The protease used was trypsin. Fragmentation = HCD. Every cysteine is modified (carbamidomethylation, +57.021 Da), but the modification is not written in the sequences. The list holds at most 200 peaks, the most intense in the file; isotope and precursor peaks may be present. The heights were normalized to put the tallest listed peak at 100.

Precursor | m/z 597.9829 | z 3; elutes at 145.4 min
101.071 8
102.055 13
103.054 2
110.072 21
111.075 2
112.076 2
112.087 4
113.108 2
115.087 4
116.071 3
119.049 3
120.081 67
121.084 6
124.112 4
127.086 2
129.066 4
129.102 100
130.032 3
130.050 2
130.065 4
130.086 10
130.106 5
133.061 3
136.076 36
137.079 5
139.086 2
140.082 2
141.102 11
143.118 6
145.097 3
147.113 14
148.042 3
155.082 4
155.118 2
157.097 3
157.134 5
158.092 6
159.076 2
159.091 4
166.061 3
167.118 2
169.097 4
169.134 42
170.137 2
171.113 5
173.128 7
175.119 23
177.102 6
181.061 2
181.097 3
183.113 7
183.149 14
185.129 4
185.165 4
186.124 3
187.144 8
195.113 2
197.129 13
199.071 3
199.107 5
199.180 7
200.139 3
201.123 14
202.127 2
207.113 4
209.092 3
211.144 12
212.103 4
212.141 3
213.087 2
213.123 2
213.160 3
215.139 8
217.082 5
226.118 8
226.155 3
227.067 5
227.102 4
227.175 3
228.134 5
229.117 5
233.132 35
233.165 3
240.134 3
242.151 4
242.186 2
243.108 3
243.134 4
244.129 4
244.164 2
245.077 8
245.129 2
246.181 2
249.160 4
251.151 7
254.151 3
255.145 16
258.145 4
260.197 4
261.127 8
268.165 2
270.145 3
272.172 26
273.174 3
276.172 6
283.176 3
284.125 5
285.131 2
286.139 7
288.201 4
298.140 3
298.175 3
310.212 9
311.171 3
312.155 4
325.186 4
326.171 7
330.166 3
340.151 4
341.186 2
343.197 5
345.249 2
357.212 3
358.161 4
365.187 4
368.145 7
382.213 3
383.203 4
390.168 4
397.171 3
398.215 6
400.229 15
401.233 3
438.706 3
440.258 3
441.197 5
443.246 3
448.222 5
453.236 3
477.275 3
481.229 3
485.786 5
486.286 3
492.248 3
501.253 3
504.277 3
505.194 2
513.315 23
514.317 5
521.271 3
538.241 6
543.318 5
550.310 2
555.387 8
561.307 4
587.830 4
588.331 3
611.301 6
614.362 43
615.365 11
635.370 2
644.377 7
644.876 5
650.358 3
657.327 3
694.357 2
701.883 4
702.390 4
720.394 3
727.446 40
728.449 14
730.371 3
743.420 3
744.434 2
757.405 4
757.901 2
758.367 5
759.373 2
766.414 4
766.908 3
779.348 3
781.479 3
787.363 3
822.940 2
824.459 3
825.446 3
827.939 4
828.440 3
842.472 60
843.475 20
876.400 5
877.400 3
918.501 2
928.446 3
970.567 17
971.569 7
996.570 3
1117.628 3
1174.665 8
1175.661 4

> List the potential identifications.
M[+15.9949]LEDLGFKDLTLQPR - very high, 99%

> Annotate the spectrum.
120.081 immonium F
842.472 y7+
614.362 y5+
727.446 y6+
233.132 a2+
272.172 y2+
513.315 y4+
175.119 y1+
843.475 y7+ isotope
970.567 y8+
255.145 y2-NH3+
400.229 y3+
728.449 y6+ isotope
102.055 immonium E
197.129 b2-CH4SO+
615.365 y5+ isotope
261.127 b2+
101.071 immonium Q
1174.665 y10+
326.171 b3-CH4SO+
644.377 y11++
286.139 internal DLG
971.569 y8+ isotope
611.301 b6-CH4SO+
158.092 y1-NH3+
121.084 immonium F isotope
758.367 b7-CH4SO+
485.786 y8++
448.222 internal GFKD
343.197 internal TLQ
644.876 y11++ isotope
441.197 b4-CH4SO+
514.317 y4+ isotope
702.390 y12++ isotope
358.161 internal LED
757.405 y13-H2O++
340.151 internal LED-H2O
587.830 y10++
112.087 immonium R-NH3
766.414 y13++
312.155 internal DLT-H2O
325.186 internal TLQ-H2O
1175.661 y10+ isotope
390.168 b3+
701.883 y12++
383.203 y3-NH3+
588.331 y10++ isotope
486.286 y8++ isotope
330.166 internal DLT
504.277 internal FKDL
401.233 y3+ isotope
1117.628 y9+
273.174 y2+ isotope
357.212 internal KDL
824.459 y7-H2O+
825.446 y7-NH3+
443.246 internal DLTL
477.275 y8-NH3++
822.940 y14++
635.370 y11-H2O++
759.373 b7-CH4SO+ isotope
550.310 y9-H2O++
757.901 y13-H2O++ isotope
505.194 b4+

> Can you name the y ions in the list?
y1, y2, y3, y4, y5, y6, y7, y8, y9, y10, y11, y12, y13 and y14.